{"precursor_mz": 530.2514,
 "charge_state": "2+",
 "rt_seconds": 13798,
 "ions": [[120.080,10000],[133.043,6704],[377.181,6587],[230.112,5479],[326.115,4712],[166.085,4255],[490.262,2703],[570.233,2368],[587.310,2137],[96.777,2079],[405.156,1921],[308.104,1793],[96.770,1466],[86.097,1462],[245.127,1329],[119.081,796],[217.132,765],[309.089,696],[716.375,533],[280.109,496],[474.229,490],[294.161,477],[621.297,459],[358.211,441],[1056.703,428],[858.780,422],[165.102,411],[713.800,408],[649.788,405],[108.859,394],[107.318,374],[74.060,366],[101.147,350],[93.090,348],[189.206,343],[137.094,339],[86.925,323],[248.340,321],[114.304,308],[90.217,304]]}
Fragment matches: 166.09 (y1 +F), 326.12 (y2 +C(+57.02)), 570.23 (y4 +PF), 230.11 (b2 +TQ), 377.18 (b3 +F), 490.26 (b4 +L), 587.31 (b5 +P), 308.10 (y2-H2O), 716.38 (b6-H2O), 74.06 (a1), 217.13 (int(PF-CO)), 245.13 (int(PF)), 358.21 (int(FLP)), 405.16 (int(PFC(+57.02))), 86.10 (imm L/I), 120.08 (imm F), 133.04 (imm C(cam))
Likeliest peptide: TQFLPFC(+57.02)F - almost certain
Elemental formula: C52H70N10O12S | Calculated monoisotopic mass: 1058.4895 Da | Precursor mass error: -1.2 ppm | Bond coverage: 6 of 7 | Neutral mass: 1058.488 Da

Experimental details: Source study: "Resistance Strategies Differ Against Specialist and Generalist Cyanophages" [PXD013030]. Conditions of this sample: organism: Synechococcus; treatment: cyanophage infection. Proteins were proteolysed with trypsin. For these measurements the instrument was Q Exactive and fragmentation was done by HCD.